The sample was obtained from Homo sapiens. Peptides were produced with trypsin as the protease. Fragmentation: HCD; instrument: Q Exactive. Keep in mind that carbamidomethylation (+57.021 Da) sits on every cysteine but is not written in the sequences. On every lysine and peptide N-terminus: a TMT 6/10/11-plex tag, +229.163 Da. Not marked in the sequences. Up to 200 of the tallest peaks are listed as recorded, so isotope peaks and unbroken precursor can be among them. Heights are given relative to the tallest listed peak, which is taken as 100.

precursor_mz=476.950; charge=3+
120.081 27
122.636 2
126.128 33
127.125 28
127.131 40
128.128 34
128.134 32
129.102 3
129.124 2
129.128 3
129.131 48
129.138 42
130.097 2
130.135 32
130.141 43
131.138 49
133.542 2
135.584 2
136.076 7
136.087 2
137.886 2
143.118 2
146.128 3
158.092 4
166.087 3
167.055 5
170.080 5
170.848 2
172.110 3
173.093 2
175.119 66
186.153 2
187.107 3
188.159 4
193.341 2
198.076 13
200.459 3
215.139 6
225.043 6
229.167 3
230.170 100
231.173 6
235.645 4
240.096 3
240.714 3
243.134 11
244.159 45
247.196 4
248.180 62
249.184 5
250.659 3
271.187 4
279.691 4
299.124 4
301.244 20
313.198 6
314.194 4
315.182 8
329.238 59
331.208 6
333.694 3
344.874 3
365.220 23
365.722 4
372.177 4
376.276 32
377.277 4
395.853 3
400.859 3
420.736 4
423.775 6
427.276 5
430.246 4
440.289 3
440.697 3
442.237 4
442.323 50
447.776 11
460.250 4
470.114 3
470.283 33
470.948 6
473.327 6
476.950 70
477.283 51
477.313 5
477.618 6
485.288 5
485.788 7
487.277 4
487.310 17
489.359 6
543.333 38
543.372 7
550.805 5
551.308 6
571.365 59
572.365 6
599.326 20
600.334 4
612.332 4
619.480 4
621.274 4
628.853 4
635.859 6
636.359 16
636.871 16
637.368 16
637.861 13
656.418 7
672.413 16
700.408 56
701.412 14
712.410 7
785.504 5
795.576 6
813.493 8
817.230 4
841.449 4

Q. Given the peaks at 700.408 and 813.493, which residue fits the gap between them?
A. Gap of 113.085 observed, consistent with residue mass 113.084 for leucine or isoleucine (L/I).

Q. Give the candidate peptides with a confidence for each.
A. VLEELEGVRR
Match confidence: almost certain, 99%

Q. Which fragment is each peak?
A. 175.119 y1, 487.310 y4, 244.159 y4 2+, 365.220 y6 2+, 550.805 y9 2+, 329.238 b1, 442.323 b2, 571.365 b3, 700.408 b4, 813.493 b5, 158.092 y1-NH3, 314.194 y2-NH3, 470.283 y4-NH3, 235.645 y4-NH3 2+, 599.326 y5-NH3, 712.410 y6-NH3, 841.449 y7-NH3, 420.736 y7-H2O 2+, 301.244 a1, 543.372 a3, 672.413 a4, 470.948 precursor-H2O 3+, 476.950 precursor 3+, 215.139 int. LE-CO, 243.134 int. LE, 313.198 int. GVR, 372.177 int. LEE, 230.170 cleaved tag, 126.128 tag reporter, 127.125 tag reporter, 127.131 tag reporter, 128.128 tag reporter, 128.134 tag reporter, 129.128 tag reporter, 129.131 tag reporter, 129.138 tag reporter, 130.135 tag reporter, 130.141 tag reporter, 131.138 tag reporter, 231.173 cleaved tag iso1, 365.722 y6 2+ iso1, 477.283 precursor 3+ iso1, 477.618 precursor 3+ iso2, 551.308 y9 2+ iso1, 572.365 b3 iso1, 600.334 y5-NH3 iso1, 701.412 b4 iso1